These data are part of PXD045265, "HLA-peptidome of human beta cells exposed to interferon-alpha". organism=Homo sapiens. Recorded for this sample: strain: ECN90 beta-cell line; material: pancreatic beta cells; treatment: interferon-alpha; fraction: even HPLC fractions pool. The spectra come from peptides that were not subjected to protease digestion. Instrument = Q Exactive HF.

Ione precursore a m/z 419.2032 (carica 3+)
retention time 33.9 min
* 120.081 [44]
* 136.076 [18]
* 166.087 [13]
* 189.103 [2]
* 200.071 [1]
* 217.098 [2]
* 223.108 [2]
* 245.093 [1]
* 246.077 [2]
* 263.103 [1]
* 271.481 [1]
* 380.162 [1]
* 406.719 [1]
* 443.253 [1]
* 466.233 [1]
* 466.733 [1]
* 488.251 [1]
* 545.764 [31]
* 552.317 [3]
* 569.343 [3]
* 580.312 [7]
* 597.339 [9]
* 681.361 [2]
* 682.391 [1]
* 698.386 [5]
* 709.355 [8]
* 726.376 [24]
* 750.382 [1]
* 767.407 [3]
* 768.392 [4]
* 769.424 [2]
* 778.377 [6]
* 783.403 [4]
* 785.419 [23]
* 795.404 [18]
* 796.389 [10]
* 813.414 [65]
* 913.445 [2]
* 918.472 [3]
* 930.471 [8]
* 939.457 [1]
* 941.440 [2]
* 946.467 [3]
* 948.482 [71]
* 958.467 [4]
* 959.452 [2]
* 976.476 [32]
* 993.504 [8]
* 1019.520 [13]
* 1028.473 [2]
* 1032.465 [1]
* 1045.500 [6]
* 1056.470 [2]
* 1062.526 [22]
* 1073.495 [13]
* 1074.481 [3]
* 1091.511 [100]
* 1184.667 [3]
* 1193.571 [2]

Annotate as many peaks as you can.
120.081 (imm. F) | 136.076 (imm. Y) | 166.087 (y1) | 263.103 (y2-NH3) | 443.253 (b3-NH3) | 545.764 (b8^2) | 569.343 (a4) | 580.312 (b4-NH3) | 597.339 (b4) | 698.386 (a5) | 709.355 (b5-NH3) | 726.376 (b5) | 785.419 (a6) | 795.404 (b6-H2O) | 796.389 (b6-NH3) | 813.414 (b6) | 948.482 (a7) | 958.467 (b7-H2O) | 959.452 (b7-NH3) | 976.476 (b7) | 1073.495 (b8-NH3)

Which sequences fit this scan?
{"RRFHESYNF": "high, 99%"}

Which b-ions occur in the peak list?
b4, b5, b6, b7 and b8.

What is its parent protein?
Histone acetyltransferase KAT7 (KAT7, O95251), residues 173 to 181.

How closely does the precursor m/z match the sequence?
Taking 419.2037 as the calculated m/z, the error equals -1.3 ppm.